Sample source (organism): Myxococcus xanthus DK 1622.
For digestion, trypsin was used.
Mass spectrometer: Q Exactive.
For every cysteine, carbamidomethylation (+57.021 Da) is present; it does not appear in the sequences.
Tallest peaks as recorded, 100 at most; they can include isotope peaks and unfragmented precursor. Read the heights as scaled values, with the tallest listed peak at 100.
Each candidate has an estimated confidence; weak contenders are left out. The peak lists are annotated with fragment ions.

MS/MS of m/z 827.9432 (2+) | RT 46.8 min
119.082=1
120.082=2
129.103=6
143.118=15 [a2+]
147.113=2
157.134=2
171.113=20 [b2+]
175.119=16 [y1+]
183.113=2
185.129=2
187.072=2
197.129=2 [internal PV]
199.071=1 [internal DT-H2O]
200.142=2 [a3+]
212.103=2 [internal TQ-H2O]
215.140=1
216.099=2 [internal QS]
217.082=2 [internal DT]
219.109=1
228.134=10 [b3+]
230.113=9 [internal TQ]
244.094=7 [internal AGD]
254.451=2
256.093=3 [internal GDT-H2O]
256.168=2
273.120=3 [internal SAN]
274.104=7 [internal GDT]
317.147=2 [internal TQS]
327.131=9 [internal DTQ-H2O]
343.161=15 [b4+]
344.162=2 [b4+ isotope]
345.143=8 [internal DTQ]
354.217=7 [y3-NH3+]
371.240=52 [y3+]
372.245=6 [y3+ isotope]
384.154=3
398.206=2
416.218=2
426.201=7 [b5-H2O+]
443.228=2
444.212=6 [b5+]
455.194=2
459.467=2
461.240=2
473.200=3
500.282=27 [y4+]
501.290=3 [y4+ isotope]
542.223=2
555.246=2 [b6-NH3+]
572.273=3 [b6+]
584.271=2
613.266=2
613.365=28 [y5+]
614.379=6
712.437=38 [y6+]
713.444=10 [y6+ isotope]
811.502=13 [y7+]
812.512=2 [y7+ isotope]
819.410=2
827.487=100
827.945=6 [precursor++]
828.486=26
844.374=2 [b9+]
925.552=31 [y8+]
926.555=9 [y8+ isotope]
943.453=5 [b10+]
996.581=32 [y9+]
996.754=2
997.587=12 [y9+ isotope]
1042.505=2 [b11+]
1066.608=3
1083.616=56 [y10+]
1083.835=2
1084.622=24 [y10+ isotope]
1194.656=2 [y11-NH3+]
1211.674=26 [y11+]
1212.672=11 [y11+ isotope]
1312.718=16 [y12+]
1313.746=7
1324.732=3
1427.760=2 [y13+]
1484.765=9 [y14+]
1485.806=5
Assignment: VAGDTQSANVVLEPVR
Certainty: 99%
Modified residues: none | Precursor mass error: +2.0 ppm | Protein's organism: Myxococcus xanthus | Neutral mass: 1653.872 Da | Residues the ladder does not order: V1-A2, P14-V15